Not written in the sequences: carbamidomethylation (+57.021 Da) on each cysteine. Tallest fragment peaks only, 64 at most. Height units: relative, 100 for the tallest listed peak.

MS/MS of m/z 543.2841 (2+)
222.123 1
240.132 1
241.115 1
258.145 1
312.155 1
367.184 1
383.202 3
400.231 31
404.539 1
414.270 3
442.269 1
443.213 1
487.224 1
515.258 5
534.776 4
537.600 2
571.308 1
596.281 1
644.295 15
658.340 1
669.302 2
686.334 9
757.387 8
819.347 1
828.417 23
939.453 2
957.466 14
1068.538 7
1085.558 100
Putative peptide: KEAIEDPQR
Confidence: 50%
Other possibilities: KEALEDPQR, probability 50%
Precursor neutral mass: 1084.554 Da
Ions assigned for the first candidate:
b(2)-H2O	240.132
b(2)-NH3	241.115
b(2)	258.145
b(3)-NH3	312.155
y(3)-NH3	383.202
y(3)	400.231
a(4)	414.270
b(4)	442.269
internal-EAIE	443.213
y(4)	515.258
prec-NH3++	534.776
b(5)	571.308
y(5)	644.295
a(6)	658.340
b(6)-NH3	669.302
b(6)	686.334
y(6)	757.387
y(7)	828.417
y(8)-H2O	939.453
y(8)	957.466
prec	1085.558

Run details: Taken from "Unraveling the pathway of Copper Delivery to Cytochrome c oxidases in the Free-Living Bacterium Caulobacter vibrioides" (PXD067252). Species of origin: Caulobacter vibrioides NA1000. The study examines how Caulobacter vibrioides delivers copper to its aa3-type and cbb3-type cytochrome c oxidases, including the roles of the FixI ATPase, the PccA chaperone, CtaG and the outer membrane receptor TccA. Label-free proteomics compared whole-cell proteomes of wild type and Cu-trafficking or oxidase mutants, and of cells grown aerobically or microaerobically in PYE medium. Recorded for this sample: strain: NA1000; material: whole cells. Protein digestion was performed with trypsin. The measurements were made on timsTOF Pro.